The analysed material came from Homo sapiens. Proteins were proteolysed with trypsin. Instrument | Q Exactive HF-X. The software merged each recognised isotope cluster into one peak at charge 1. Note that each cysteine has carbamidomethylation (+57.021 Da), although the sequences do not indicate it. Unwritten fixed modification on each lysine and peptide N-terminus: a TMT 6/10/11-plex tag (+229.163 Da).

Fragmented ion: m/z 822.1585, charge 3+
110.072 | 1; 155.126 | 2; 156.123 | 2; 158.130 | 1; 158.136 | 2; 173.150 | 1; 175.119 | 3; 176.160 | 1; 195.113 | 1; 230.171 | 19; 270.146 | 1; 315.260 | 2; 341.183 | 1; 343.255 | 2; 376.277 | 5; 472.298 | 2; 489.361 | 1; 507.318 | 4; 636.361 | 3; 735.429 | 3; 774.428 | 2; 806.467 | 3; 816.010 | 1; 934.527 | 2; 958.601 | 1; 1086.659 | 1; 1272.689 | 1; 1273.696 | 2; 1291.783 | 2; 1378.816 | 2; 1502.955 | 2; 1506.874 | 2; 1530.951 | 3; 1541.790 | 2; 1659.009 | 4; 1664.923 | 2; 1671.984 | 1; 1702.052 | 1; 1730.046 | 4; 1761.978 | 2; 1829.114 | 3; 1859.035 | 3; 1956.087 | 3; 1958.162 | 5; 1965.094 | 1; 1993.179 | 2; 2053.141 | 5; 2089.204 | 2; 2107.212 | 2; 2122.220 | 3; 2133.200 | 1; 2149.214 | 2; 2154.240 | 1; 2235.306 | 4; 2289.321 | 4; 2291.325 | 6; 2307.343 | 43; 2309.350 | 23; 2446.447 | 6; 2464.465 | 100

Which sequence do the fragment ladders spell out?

The precursor ion (m/z 822.1585, charge 3+) has a neutral mass of 2463.454 Da.

Beginning at water plus a proton (19.018), read the y ions from the C-terminus:
y1 376.277: +357.259 = K(+229.16)
y2 507.318: +131.041 = M
y3 636.361: +129.043 = E
y4 735.429: +99.068 = V
y5 806.467: +71.038 = A
y6 934.527: +128.060 = Q
y7 1291.783: +357.256 = K(+229.16)
y8 1378.816: +87.033 = S
y9 1506.874: +128.058 = Q
y11 1993.179: +486.305 = a gap (could be E + K(+229.16), in either order)
y12 2122.220: +129.041 = E
Mass difference, last y ion to MH+: 342.24 = L/I with the terminal +229.16

From a start of one proton (1.007), the b ions read from the N-terminal end:
b1 343.255: +342.248 = L/I with the terminal +229.16
b2 472.298: +129.043 = E
b4 958.601: +486.303 = a gap (could be E + K(+229.16), in either order)
b5 1086.659: +128.058 = Q
b7 1530.951: +444.292 = a gap (could be K(+229.16) + S, in either order)
b8 1659.009: +128.058 = Q
b9 1730.046: +71.037 = A
b10 1829.114: +99.068 = V
b11 1958.162: +129.048 = E
b12 2089.204: +131.042 = M
MH+ less water exceeds the last b ion by 357.25, corresponding to K(+229.16)

Combined: LE<gap 486.303>QSKQAVEMK. These steps give only the mass of each gap. L stands for leucine or isoleucine, which have the same mass.

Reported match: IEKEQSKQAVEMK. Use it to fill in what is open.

486.303 = K(tmt)E (calculated 486.300)
Its calculated mass is 2463.454 Da, and the precursor gives 2463.454.

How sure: 99%
Peaks accounted for:
- 2464.465: p
- 230.171: whole tag
- 376.277: y_1
- 1958.162: b_11
- 507.318: y_2
- 1730.046: b_9
- 1659.009: b_8
- 2122.220: y_12
- 636.361: y_3
- 1829.114: b_10
- 1530.951: b_7
- 735.429: y_4
- 806.467: y_5
- 343.255: b_1
- 472.298: b_2
- 1506.874: y_9
- 1993.179: y_11
- 1291.783: y_7
- 315.260: a_1
- 1378.816: y_8
- 1502.955: a_7
- 2089.204: b_12
- 934.527: y_6
- 958.601: b_4
- 1702.052: a_9
- 1086.659: b_5